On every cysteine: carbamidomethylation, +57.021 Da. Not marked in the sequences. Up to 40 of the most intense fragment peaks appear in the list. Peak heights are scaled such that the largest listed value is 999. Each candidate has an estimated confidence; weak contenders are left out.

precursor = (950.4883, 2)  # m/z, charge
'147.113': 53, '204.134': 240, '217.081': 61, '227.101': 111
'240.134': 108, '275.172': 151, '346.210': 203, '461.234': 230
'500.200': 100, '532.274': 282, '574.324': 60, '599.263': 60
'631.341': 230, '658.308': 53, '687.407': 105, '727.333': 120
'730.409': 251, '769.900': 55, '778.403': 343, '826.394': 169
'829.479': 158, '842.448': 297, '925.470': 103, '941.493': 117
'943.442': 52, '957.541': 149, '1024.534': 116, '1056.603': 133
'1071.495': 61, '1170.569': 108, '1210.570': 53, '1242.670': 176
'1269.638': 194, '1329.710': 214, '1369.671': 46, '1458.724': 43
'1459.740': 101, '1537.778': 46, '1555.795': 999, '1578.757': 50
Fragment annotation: 147.113 [y1 +K], 204.134 [y2 +G], 275.172 [y3 +A], 346.210 [y4 +A], 461.234 [y5 +D], 532.274 [y6 +A], 631.341 [y7 +V], 730.409 [y8 +V], 829.479 [y9 +V], 957.541 [y10 +Q], 1056.603 [y11 +V], 1242.670 [y13 +GE], 1329.710 [y14 +S], 1458.724 [y15 +E], 1555.795 [y16 +P], 778.403 [y16²⁺], 842.448 [y17²⁺ +K], 217.081 [b2 +SE], 658.308 [b6], 943.442 [b9 +GEV], 1071.495 [b10 +Q], 1170.569 [b11 +V], 1269.638 [b12 +V], 1537.778 [y16-H2O], 769.900 [y16-NH3²⁺], 941.493 [p-H2O²⁺], 227.101 [int(PE)], 500.200 [int(PESGE)]
Sequence: SEKPESGEVQVVVADAAGK (99%)
Precursor error: +1.8 ppm; Matched intensity: 82%; Bond coverage: 16 of 18; Protein match: Protein translocase subunit SecD (secD, Q6MKZ2); Taxon: Bdellovibrio bacteriovorus; Order not shown by the fragments: S1-E2, G7-E8

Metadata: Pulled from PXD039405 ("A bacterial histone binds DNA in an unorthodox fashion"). The sample: organism: Bdellovibrio bacteriovorus; material: cells; extract: whole cell extract; method: Q Exactive, HCD, 120 min gradient. The proteins underwent trypsin digestion. MS2 fragmentation method: HCD.